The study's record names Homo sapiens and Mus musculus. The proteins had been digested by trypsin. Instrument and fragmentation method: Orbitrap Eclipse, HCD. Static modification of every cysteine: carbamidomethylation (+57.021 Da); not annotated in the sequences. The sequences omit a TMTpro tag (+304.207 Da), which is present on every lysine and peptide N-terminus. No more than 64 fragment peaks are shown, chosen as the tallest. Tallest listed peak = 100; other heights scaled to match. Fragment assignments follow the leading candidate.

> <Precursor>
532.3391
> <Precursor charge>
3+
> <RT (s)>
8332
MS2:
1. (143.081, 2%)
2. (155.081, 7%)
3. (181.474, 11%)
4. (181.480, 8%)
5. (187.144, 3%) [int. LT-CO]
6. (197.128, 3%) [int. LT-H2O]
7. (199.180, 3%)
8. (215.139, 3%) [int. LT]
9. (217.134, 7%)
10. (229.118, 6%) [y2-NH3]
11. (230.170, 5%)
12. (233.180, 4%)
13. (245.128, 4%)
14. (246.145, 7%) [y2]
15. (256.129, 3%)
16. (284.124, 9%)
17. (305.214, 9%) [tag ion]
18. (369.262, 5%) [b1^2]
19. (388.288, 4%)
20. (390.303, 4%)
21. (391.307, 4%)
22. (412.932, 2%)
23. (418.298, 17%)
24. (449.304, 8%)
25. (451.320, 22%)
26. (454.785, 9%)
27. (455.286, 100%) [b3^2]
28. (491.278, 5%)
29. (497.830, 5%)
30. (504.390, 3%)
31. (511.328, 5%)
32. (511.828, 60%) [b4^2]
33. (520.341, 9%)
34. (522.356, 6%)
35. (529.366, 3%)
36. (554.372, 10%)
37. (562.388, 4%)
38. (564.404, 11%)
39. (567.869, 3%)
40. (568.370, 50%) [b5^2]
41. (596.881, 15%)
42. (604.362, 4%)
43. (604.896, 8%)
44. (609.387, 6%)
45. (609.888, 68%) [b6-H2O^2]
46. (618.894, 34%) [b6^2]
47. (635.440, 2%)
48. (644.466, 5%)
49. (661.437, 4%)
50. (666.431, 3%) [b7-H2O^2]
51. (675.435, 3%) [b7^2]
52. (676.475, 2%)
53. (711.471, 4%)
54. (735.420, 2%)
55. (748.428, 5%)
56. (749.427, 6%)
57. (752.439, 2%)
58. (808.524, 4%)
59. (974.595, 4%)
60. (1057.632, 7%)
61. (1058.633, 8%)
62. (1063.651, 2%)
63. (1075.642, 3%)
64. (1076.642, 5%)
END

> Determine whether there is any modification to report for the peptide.
Modifications to report: none.

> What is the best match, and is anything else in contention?
KGDILTLLN (0.98)

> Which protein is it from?
Spectrin alpha chain, non-erythrocytic 1 (SPTAN1, Q13813, Homo sapiens), residues 990 to 998 (not unique: other genes encoding it, 1).

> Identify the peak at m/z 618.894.
m/z 618.894 is identified as b6^2, representing the first 6 residues (KGDILT), charge 2+.

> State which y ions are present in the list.
y2.